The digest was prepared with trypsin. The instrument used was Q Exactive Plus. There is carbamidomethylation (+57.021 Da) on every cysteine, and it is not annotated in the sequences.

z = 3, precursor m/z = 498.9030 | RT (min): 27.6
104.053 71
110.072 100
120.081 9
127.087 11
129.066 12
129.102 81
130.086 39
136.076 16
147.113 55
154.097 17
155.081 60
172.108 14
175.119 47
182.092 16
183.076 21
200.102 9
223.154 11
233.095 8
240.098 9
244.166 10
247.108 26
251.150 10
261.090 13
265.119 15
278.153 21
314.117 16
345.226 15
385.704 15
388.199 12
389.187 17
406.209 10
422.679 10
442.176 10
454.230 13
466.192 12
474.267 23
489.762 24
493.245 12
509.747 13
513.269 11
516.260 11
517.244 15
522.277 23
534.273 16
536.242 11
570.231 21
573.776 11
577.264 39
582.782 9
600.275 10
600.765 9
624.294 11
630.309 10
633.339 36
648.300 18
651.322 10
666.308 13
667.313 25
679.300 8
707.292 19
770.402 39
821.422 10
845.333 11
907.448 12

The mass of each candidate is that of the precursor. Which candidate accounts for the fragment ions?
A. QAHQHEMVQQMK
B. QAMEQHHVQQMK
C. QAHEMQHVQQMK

Answer: B, QAMEQHHVQQMK. Matched b and y ion counts: 7 for A, 12 for B and 9 for C.

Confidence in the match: 0.99
Fragment matches: 110.072 immonium H | 129.102 y(1)-H2O | 104.053 immonium M | 147.113 y(1) | 770.402 y(6) | 130.086 y(1)-NH3 | 633.339 y(5) | 183.076 b(2)-NH3 | 278.153 y(2) | 570.231 b(5)-H2O | 707.292 b(6)-H2O | 648.300 y(10)^2+ | 389.187 y(3)-NH3 | 182.092 b(2)-H2O | 314.117 b(3)-NH3 | 534.273 y(4) | 517.244 y(4)-NH3 | 385.704 y(6)^2+ | 172.108 a(2) | 261.090 int. ME | 509.747 y(8)-NH3^2+ | 454.230 y(7)^2+ | 907.448 y(7) | 388.199 y(3)-H2O | 516.260 y(4)-H2O | 573.776 y(9)-H2O^2+ | 845.333 b(7)-NH3 | 536.242 b(9)-H2O^2+ | 600.275 b(10)-H2O^2+ | 442.176 b(4)-H2O | 422.679 b(7)-H2O^2+ | 406.209 y(3) | 600.765 b(10)-NH3^2+ | 200.102 b(2) | 582.782 y(9)^2+ | 233.095 int. ME-CO
Probable co-eluting peptide: HLRDEGLR/2 at m/z 498.27, with 175.119 y(1) | 251.150 b(2) | 345.226 y(3) | 474.267 y(4) | 522.277 b(4) | 651.322 b(5) | 821.422 b(7)